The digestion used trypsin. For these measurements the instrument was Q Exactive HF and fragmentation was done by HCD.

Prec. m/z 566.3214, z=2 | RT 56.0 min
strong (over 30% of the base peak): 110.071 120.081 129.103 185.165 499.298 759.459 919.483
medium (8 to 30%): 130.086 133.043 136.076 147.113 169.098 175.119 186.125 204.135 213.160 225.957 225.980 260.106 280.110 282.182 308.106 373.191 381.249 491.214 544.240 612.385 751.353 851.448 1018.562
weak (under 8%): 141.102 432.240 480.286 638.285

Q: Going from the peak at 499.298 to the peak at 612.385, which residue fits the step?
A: The two peaks differ by 113.087; this matches leucine or isoleucine (L/I), residue mass 113.084.

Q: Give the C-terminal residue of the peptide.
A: Arginine, written R.

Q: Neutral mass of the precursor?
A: Multiplying (m/z − 1.00728) by 2 gives a neutral mass of 1130.628 Da.

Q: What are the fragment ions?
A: 175.12 [y1], 499.30 [y4], 612.39 [y5], 759.46 [y6], 919.48 [y7], 213.16 [b2], 373.19 [b3], 185.17 [a2], 260.11 [internal-VC(cam)], 280.11 [internal-C(cam)F-28], 308.11 [internal-C(cam)F], 120.08 [immonium F], 133.04 [immonium C(cam)]

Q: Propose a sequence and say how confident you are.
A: IVC(cam)FLPNLR (confident)

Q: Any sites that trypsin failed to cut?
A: Missed cleavages: none.